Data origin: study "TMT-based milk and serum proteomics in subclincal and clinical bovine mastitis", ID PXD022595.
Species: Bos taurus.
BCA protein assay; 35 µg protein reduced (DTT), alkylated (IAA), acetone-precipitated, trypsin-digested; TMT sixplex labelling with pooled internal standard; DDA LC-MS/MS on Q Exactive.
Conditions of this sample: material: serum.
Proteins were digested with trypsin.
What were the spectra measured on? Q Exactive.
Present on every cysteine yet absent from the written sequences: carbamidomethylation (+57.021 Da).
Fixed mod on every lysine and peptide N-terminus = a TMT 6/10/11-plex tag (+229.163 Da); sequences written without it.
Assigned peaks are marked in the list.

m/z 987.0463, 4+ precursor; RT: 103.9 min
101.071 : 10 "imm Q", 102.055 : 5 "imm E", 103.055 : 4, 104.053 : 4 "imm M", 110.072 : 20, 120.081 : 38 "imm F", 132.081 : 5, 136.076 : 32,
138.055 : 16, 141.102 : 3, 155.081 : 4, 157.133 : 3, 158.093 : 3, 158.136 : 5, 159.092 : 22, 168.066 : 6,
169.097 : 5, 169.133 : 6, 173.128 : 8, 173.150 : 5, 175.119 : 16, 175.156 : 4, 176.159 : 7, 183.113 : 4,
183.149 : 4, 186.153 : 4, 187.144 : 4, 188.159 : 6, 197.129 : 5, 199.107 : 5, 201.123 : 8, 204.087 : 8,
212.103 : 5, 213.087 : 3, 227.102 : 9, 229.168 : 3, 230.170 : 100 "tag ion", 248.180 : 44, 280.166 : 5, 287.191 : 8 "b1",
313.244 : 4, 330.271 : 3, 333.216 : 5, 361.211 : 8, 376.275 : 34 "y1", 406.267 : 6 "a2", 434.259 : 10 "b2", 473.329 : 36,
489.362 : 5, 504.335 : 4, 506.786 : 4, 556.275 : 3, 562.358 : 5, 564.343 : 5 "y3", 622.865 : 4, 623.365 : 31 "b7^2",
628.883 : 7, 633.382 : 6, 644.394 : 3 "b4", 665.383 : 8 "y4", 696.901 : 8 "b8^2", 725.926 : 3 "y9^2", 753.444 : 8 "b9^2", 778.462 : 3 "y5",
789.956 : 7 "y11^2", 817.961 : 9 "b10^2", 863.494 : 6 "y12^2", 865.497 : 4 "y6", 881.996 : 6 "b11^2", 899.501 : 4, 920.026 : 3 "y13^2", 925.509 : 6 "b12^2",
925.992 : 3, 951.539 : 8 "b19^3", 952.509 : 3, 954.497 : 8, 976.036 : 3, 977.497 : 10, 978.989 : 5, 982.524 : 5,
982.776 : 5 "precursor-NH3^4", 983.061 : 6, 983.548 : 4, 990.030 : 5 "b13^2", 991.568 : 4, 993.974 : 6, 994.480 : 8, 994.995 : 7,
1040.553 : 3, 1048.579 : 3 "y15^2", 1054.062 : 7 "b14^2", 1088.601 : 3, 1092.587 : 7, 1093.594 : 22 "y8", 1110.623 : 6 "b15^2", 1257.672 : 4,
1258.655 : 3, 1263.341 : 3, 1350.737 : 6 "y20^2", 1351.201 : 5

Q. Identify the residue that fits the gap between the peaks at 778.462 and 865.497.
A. The distance between the peaks is 87.035, which fits the residue mass of serine (S), 87.032.

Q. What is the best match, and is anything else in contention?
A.
1. GFPIKEDFLEQSEQLFGAKPMSLTGMK, 0.99

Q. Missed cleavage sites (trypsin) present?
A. 1 altogether: after K5.

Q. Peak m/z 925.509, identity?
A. For m/z 925.509, the assignment is b12^2: the first 12 residues (GFPIKEDFLEQS), charge 2+.

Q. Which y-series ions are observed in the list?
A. y1, y3, y4, y5, y6, y8, y9, y11, y12, y13, y15 and y20.

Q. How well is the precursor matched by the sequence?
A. Theoretical m/z 987.0474; mass error -1.1 ppm.